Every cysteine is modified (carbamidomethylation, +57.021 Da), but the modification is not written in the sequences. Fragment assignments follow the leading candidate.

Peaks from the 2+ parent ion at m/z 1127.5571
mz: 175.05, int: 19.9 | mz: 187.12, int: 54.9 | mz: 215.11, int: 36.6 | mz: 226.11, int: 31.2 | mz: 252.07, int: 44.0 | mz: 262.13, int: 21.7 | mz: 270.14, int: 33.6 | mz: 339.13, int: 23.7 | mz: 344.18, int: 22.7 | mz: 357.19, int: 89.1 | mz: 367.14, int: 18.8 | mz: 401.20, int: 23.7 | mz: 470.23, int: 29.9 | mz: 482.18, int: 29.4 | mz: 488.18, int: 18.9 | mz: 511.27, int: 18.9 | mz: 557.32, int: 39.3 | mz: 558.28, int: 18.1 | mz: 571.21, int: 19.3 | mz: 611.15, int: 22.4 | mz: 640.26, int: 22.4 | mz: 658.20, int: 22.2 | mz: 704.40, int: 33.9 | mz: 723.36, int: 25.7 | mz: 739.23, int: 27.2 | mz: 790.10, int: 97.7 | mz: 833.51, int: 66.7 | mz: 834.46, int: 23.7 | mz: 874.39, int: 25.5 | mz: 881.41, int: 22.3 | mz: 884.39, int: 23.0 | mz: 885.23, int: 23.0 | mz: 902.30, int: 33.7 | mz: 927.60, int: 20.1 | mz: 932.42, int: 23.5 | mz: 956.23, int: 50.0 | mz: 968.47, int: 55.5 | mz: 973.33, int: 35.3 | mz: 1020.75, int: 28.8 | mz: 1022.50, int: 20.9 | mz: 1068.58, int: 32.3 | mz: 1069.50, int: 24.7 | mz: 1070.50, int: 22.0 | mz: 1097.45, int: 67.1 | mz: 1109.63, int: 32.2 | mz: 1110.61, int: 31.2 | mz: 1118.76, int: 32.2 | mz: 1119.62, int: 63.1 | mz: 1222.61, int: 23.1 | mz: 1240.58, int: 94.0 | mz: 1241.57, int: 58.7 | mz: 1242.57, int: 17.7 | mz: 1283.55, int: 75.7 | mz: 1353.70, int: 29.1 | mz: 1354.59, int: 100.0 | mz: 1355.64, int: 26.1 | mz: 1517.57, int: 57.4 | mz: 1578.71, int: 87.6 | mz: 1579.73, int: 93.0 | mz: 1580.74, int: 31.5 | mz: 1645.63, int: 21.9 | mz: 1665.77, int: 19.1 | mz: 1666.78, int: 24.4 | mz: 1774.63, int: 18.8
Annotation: 270.14 y2, 357.19 y3, 557.32 y5, 704.40 y6, 833.51 y7, 932.42 y8, 1068.58 y9, 1240.58 y11, 1353.70 y12, 1578.71 y14, 790.10 y14++, 1665.77 y15, 927.60 y17++, 956.23 y18++, 1020.75 y19++, 215.11 b2, 344.18 b3, 401.20 b4, 488.18 b5, 339.13 y3-H2O, 1222.61 y11-H2O, 571.21 b6-H2O, 658.20 b7-H2O, 884.39 b9-NH3, 187.12 a2, 470.23 y4 or b5-H2O, 1118.76 parent-H2O++, 558.28 y5 13C, 834.46 y7 13C, 1069.50 y9 13C, 1241.57 y11 13C, 1579.73 y14 13C, 1666.78 y15 13C
Assignment: DVEGSTSPQIGDK(+8)VEFSISDK(+8)
Confidence: very high, 99%
Alternatives: none close
PTMs: a heavy SILAC label on K13 and a heavy SILAC label on K21
Chemical formula: C83[13C]12H152N20[15N]4O38
Theoretical neutral mass: 2253.0983 Da
Mass error: +0.6 ppm
Neutral mass: 2253.100 Da
Residues the ladder does not order: D1-V2, P8-Q9, G11-D12, S17-I18, D20-K21

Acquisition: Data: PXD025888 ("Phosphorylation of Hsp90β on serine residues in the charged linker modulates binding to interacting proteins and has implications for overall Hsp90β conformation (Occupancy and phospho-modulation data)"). The sample was sourced from Homo sapiens. What were the spectra measured on? Orbitrap Fusion. Fragments were measured at unit resolution, so match them within 0.5 m/z.